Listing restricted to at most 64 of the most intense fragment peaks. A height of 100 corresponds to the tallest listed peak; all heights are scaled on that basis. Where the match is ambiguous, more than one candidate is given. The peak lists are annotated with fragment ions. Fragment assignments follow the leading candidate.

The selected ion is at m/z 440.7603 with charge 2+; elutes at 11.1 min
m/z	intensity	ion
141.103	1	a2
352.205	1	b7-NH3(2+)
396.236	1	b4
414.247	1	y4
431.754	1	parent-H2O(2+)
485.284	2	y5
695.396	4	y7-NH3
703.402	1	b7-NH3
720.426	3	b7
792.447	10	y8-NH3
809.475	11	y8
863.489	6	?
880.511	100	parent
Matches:
* APARAPRAA (0.98)
Mods: none; Precursor mass error: +2.5 ppm; Backbone bonds with an ion: 4 of 8; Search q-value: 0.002; Protein match: Sterile alpha motif domain-containing protein 1 (SAMD1, Q6SPF0); Residues: 144-152; Protein's organism: Homo sapiens

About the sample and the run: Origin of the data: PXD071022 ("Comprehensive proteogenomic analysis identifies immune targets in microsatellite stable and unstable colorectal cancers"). Taxonomy: Homo sapiens. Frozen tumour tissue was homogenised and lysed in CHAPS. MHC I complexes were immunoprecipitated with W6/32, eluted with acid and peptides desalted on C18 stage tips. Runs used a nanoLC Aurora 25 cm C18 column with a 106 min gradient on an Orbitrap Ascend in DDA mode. Conditions of this sample: material: primary tumor tissue (large intestine); clinical group: mucinous adenocarcinoma; extract: HLA class I peptides (W6/32 immunoprecipitation). Enzyme: none (no digestion step). The mass spectrometer used for acquisition was Orbitrap Ascend.